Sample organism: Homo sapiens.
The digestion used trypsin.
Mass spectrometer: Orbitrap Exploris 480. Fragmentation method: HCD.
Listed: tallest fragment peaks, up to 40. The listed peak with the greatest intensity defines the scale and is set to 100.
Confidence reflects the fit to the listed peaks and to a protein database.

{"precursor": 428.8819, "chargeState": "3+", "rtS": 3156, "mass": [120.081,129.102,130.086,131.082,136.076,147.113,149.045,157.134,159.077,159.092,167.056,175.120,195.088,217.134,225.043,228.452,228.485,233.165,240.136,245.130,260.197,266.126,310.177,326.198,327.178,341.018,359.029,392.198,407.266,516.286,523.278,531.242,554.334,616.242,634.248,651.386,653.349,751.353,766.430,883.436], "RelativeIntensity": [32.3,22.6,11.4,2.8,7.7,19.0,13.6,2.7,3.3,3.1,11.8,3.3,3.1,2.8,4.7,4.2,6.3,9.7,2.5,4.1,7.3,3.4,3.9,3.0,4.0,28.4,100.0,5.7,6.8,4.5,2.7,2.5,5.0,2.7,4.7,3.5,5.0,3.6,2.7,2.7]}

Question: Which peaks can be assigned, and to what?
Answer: 147.113 [y1+], 260.197 [y2+], 407.266 [y3+], 554.334 [y4+], 651.386 [y5+], 326.198 [y5++], 883.436 [y7+], 159.077 [b2+], 531.242 [b5+], 266.126 [b5++], 634.248 [b6+], 129.102 [y1-H2O+], 130.086 [y1-NH3+], 616.242 [b6-H2O+], 131.082 [a2+], 392.198 [PFF internal], 120.081 [immonium F]

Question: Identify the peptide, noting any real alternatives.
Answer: TGDKECPFFIK
P(correct): 99%

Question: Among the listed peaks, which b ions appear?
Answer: b2, b5 and b6.

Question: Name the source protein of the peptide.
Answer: Retinitis pigmentosa 9 protein (RP9, Q8TA86), residues 115 to 125.

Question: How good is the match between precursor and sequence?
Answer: Taking 428.8813 as the calculated m/z, the error equals +1.4 ppm.

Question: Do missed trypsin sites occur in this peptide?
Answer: 1, after K4.